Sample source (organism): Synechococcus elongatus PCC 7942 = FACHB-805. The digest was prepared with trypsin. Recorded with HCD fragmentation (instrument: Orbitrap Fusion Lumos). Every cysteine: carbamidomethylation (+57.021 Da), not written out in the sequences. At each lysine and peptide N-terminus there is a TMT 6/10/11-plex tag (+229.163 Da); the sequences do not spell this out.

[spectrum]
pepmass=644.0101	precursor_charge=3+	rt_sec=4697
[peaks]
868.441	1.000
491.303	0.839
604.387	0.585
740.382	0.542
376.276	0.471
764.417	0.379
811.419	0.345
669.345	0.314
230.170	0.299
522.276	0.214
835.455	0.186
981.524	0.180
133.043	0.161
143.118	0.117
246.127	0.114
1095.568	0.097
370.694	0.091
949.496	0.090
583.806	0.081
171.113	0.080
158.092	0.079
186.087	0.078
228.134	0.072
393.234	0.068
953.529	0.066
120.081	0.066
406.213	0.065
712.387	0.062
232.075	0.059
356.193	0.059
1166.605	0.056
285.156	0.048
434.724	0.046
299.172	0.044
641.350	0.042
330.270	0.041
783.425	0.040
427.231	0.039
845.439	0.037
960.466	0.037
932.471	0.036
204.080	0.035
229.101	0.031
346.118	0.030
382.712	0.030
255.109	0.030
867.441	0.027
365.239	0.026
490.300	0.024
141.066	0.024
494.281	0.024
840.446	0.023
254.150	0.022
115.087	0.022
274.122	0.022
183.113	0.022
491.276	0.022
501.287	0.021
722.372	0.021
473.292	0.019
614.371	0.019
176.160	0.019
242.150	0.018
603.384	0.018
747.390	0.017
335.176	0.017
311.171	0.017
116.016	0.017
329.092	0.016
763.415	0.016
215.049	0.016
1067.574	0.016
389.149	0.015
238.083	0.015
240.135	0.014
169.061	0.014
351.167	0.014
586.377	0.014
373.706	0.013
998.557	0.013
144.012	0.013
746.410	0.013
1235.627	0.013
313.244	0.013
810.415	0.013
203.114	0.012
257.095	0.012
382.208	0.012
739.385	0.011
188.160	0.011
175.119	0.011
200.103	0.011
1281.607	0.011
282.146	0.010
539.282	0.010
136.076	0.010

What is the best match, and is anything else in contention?
YEFAAGLNACLDK
Estimated probability: 99%

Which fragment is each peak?
120.081 F immonium
133.043 C(cam) immonium
136.076 Y immonium
143.118 int(GL-CO)
158.092 int(NA-CO)
171.113 int(GL)
186.087 int(NA)
200.103 int(AAG)
204.080 int(AC-CO)
228.134 int(LN)
230.170 cleaved tag
232.075 int(AC)
242.150 int(AGL)
246.127 int(CL-CO)
274.122 int(CL)
285.156 int(GLN)
299.172 int(LNA)
346.118 int(NAC)
356.193 int(AGLN)
365.239 a1
373.706 y4-H2O++
376.276 y1
382.712 y4++
389.149 int(CLD)
393.234 b1
473.292 y2-H2O
491.303 y2
494.281 a2
522.276 b2
586.377 y3-H2O
604.387 y3
641.350 a3
669.345 b3
712.387 a4
722.372 b4-H2O
740.382 b4
746.410 y4-H2O
747.390 y4-NH3
764.417 y4
783.425 a5
811.419 b5
835.455 y5
840.446 a6
868.441 b6
932.471 y6-NH3
949.496 y6
953.529 a7
981.524 b7
1067.574 a8
1095.568 b8
1166.605 b9

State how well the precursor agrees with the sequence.
Theoretical m/z 644.0097; mass error +0.7 ppm.